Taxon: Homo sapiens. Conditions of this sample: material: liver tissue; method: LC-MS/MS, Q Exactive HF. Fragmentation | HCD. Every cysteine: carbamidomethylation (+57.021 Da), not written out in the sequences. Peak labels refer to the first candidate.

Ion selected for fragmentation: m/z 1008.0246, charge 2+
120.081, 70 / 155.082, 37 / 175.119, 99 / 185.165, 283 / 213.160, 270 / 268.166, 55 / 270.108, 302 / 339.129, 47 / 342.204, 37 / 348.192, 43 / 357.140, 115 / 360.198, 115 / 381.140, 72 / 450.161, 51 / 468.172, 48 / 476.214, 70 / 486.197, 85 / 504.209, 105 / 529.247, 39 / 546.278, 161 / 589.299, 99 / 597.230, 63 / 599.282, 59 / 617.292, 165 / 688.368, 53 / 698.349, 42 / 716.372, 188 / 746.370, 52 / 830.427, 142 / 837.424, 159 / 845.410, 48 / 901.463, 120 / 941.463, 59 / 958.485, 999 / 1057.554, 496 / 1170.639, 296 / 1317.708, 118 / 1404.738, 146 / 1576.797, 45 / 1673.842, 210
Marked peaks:
imm(F) 120.08
PG internal 155.08
y1 175.12
a2 185.17
b2 213.16
PGD internal 270.11
b3 342.20
SFL internal 348.19
PGDS internal 357.14
y3 360.20
PGDSF internal 504.21
y4-NH3 529.25
y4 546.28
PGDSFL internal 617.29
y7 830.43
y16^2 837.42
b8 845.41
y8 901.46
y9-NH3 941.46
b9 958.49
b10 1057.55
y11 1170.64
y12 1317.71
y13 1404.74
y15 1576.80
y16 1673.84
Candidates, best first: {"VLEPGDSFLVGANGIWGQR": "confident"}
Modified residues: none
Molecular formula: C91H139N25O27
Theoretical neutral mass: 2014.0272 Da
Precursor mass error: +3.7 ppm
Intensity explained: 83%
Bonds covered: 13 of 18
Protein: Alanine--glyoxylate aminotransferase (AGXT, P21549)
Observed mass: 2014.035 Da